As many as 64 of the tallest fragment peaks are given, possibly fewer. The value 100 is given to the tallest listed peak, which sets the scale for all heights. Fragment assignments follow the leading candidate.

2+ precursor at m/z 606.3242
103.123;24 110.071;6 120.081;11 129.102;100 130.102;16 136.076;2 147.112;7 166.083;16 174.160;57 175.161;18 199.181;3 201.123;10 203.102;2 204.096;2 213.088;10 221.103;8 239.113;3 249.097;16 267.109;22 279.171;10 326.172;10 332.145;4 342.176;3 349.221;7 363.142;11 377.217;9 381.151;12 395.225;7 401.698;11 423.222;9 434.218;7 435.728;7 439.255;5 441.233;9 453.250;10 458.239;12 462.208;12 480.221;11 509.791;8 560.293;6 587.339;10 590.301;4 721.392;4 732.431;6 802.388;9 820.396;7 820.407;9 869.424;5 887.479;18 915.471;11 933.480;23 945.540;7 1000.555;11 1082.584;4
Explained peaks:
imm. H: 110.071
imm. F: 120.081
a2: 239.113
b2-H2O: 249.097
b2: 267.109
y2: 279.171
int PDI: 326.172
b3-H2O: 363.142
b3: 381.151
b7-H2O^2: 401.698
int PDIL: 439.255
b8-H2O^2: 458.239
b4-H2O: 462.208
b4: 480.221
b5-H2O: 590.301
y6: 732.431
b7-H2O: 802.388
b7: 820.396
b8-H2O: 915.471
b8: 933.480
y8: 945.540
Assignment: EHNVKPDILF
Assignment confidence: 99%
Modifications: none
Molecular formula: C56H86N14O16
Calculated mass: 1210.6346 Da
Precursor error: -0.6 ppm
Share of listed intensity explained: 34%
Precursor neutral mass: 1210.634 Da
Peptide ends: one end was not made by the enzyme

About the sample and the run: Protease used: trypsin.